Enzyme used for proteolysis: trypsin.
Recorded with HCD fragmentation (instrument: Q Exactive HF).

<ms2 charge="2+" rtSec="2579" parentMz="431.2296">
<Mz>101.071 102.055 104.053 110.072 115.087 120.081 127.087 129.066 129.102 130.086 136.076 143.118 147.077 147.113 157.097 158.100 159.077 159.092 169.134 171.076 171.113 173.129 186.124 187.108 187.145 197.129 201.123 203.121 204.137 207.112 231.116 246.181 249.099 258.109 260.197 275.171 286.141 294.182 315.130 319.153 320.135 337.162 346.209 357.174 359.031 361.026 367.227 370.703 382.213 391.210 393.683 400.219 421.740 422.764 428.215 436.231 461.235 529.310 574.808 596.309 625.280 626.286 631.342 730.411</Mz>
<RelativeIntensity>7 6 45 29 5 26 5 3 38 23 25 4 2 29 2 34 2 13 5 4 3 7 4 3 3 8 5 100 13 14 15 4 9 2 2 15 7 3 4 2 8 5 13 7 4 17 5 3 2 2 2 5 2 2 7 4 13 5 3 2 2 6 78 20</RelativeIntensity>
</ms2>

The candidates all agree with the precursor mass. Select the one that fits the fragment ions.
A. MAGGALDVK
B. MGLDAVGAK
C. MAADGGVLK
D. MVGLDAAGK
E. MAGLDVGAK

MVGLDAAGK (D).

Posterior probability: 0.99
Identified fragments:
m/z 101.071: int AG-CO
m/z 104.053: Imm-M
m/z 129.066: int AG
m/z 129.102: y1-H2O
m/z 130.086: y1-NH3
m/z 143.118: int GL-CO
m/z 147.113: y1
m/z 157.097: int VG
m/z 171.113: int GL
m/z 186.124: y2-H2O
m/z 187.108: y2-NH3
m/z 203.121: a2
m/z 204.137: y2
m/z 231.116: b2
m/z 258.109: int DAA
m/z 275.171: y3
m/z 286.141: int GLD
m/z 315.130: int DAAG
m/z 346.209: y4
m/z 357.174: int GLDA
m/z 461.235: y5
m/z 631.342: y7
m/z 730.411: y8